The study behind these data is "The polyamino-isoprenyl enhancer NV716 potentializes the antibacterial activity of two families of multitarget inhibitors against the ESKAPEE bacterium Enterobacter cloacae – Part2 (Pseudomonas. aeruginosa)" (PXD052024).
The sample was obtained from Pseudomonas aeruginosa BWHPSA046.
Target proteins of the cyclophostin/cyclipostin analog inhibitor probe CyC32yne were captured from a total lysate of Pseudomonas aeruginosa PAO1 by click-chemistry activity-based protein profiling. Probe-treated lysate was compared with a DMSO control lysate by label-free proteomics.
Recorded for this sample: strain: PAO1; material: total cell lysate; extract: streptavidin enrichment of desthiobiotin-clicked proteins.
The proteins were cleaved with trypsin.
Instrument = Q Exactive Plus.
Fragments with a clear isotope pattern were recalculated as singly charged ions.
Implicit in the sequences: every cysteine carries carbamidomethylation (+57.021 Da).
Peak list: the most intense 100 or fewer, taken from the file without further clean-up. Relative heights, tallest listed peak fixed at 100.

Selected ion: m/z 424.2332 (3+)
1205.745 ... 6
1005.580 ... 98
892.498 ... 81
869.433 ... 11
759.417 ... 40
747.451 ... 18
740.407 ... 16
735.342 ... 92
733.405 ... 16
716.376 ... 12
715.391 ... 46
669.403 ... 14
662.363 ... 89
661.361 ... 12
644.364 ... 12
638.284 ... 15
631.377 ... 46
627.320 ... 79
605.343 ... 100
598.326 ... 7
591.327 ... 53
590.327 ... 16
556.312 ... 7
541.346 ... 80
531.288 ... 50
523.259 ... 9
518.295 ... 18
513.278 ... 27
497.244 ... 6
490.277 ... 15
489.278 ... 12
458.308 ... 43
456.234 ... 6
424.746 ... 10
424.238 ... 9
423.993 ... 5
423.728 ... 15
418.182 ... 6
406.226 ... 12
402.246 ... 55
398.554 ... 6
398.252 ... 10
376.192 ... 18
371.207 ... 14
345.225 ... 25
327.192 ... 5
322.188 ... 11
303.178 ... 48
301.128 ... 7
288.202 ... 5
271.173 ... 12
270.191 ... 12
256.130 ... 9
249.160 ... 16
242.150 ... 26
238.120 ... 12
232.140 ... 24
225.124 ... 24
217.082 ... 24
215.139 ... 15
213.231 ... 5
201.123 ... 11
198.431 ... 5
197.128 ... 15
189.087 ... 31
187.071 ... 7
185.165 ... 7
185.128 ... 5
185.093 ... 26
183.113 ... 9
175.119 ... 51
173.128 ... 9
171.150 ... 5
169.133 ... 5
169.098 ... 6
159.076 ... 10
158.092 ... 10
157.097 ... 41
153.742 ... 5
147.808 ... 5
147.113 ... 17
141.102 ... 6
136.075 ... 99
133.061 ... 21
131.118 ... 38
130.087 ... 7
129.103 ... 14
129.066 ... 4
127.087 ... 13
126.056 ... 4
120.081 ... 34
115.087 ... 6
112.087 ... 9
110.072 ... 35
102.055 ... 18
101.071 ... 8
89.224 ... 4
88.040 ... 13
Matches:
1) RLQDNLEVGAR (prob. 0.99)
Chemical formula: C52H91N19O18
Theoretical neutral mass: 1269.6789 Da
Matched intensity: 19%
Precursor neutral mass: 1269.678 Da
Residues whose order the peaks leave open: R1-L2, G9-A10
Fragment assignments: 88.04 = immonium D; 101.07 = immonium Q; 102.06 = immonium E; 112.09 = immonium R-NH3; 127.09 = b2-NH3 2+; 158.09 = y1-NH3; 175.12 = y1; 270.19 = b2; 303.18 = y3; 398.25 = b3; 402.25 = y4; 513.28 = b4; 531.29 = y5; 627.32 = b5; 740.41 = b6